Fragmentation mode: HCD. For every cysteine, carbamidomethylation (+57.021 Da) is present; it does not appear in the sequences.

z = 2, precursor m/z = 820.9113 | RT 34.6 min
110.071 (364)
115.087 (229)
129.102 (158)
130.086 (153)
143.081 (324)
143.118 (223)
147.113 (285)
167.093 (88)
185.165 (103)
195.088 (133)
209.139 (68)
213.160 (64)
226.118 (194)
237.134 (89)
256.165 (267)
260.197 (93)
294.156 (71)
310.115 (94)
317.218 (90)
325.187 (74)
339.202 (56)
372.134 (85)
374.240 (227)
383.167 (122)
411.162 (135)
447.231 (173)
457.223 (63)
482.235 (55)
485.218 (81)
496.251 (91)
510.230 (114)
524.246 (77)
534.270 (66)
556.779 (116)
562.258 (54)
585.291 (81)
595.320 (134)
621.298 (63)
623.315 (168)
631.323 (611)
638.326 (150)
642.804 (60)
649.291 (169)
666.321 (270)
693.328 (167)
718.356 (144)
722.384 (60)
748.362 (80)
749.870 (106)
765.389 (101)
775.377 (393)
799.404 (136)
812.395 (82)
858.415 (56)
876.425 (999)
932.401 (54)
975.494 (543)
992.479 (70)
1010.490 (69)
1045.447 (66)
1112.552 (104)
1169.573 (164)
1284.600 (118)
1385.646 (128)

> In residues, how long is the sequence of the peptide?
It has 16 residues.

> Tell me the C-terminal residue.
K = lysine.

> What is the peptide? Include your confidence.
1. [Carbamyl]-VITDGHVTGSPCGGIK: high, 99%

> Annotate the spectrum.
876.425: y(9) | 631.323: y(6) | 975.494: y(10) | 775.377: y(8) | 110.071: immonium H | 143.081: b(1) | 147.113: y(1) | 666.321: b(6) | 256.165: b(2) | 115.087: a(1) | 374.240: y(4) | 693.328: y(14)++ | 1169.573: y(12) | 129.102: y(1)-H2O | 130.086: y(1)-NH3 | 638.326: a(6) | 718.356: y(7) | 411.162: TDGH internal | 195.088: GH internal | 1385.646: y(14) | 1284.600: y(13) | 556.779: y(11)++ | 749.870: y(15)++ | 1112.552: y(11) | 765.389: b(7) | 310.115: DGH internal | 260.197: y(2) | 317.218: y(3) | 237.134: HV internal | 167.093: GH-CO internal | 372.134: PCGG internal | 812.395: precursor-NH3++ | 585.291: y(12)++ | 485.218: PCGGI internal | 294.156: GHV internal | 992.479: b(10)-H2O | 1010.490: b(10) | 209.139: HV-CO internal | 534.270: y(5) | 642.804: y(13)++ | 858.415: y(9)-H2O | 339.202: b(3)-H2O

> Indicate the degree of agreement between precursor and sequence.
m/z calculated: 820.9067. Resulting error: +5.6 ppm.

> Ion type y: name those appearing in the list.
y1, y2, y3, y4, y5, y6, y7, y8, y9, y10, y11, y12, y13, y14 and y15.